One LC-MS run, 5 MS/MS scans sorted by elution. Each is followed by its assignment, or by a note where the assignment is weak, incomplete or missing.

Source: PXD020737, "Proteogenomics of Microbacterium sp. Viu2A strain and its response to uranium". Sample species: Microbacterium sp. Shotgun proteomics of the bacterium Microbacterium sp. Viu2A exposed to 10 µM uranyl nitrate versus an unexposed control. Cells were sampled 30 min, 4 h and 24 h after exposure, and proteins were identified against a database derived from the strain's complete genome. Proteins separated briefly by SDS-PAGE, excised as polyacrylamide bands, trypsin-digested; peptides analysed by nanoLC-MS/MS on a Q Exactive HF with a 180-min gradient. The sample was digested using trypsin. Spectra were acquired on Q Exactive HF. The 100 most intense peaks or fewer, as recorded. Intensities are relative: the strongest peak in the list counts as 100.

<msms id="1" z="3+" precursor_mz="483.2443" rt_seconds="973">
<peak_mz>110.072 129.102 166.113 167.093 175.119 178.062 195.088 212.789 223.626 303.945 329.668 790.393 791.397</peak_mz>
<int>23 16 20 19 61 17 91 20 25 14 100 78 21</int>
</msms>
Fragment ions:
- y1, 175.119
- y2²⁺, 166.113
- y3²⁺, 223.626
- y5²⁺, 329.668
- b2, 195.088
- b7, 790.393
- a2, 167.093
- immonium H, 110.072
- b7+i, 791.397
Matches: {"GHNPLRDPDDRR": "90%"}
Monoisotopic mass: 1446.7076 Da; Share of listed intensity explained: 87%; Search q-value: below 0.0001; Observed mass: 1446.711 Da

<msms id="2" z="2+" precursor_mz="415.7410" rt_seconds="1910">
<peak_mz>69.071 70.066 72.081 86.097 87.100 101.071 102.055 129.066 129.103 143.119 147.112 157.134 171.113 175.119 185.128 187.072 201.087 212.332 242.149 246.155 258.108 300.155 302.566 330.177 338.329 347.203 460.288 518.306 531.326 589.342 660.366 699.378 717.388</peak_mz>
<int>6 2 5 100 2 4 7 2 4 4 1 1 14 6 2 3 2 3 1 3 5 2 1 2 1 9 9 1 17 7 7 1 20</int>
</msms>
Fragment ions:
- y1, 175.119
- y2, 246.155
- y3, 347.203
- y4, 460.288
- y5, 531.326
- y6, 660.366
- y7, 717.388
- b2, 171.113
- b3, 300.155
- y3-NH3, 330.177
- y7-H2O, 699.378
- a2, 143.119
- AL-CO internal, 157.134
- AL internal, 185.128
- GE internal, 187.072
- EA internal, 201.087
- GEA internal, 258.108
- immonium L/I, 86.097
- immonium E, 102.055
- immonium L/I+i, 87.100
Matches: {"IGEALTAR": "99%"}
Monoisotopic mass: 829.4658 Da; Share of listed intensity explained: 85%; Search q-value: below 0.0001; Observed mass: 829.467 Da

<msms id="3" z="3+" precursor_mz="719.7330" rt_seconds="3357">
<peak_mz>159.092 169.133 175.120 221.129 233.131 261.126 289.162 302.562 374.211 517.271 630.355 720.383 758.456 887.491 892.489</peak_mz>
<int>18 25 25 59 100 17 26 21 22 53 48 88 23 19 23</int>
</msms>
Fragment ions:
- y1, 175.120
- y2, 289.162
- y4, 517.271
- y5, 630.355
- y6, 758.456
- y7, 887.491
- y15²⁺, 892.489
- b2, 261.126
- b3, 374.211
- a2, 233.131
Matches: {"M[+15.9949]LIAQRPTLTEEKIVENR": "90%"}
Monoisotopic mass: 2156.1623 Da; Share of listed intensity explained: 63%; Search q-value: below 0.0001; Observed mass: 2156.177 Da

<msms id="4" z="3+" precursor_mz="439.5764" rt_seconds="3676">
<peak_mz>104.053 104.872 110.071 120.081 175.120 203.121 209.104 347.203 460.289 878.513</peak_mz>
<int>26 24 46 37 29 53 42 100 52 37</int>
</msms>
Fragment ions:
- y1, 175.120
- y3, 347.203
- y4, 460.289
- y8, 878.513
- a2, 203.121
- AH internal, 209.104
- immonium M, 104.053
- immonium H, 110.071
- immonium F, 120.081
Matches: {"MVAHTGFLLTAR": "75%", "MVAHTGFLITAR": "15%"}
The sequence fits with Ile and with Leu.
Observed mass: 1315.707 Da

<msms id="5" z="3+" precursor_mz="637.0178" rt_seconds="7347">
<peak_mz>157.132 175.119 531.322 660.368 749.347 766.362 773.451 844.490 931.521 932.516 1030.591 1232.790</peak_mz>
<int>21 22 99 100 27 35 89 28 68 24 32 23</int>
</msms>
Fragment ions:
- y1, 175.119
- y5, 531.322
- y6, 660.368
- y7, 773.451
- y8, 844.490
- y9, 931.521
- y10, 1030.591
- b7-NH3, 749.347
Matches: {"QKPDAPEIVSAIEAALTR": "90%"}
Monoisotopic mass: 1908.0316 Da; Share of listed intensity explained: 82%; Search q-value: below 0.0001; Observed mass: 1908.032 Da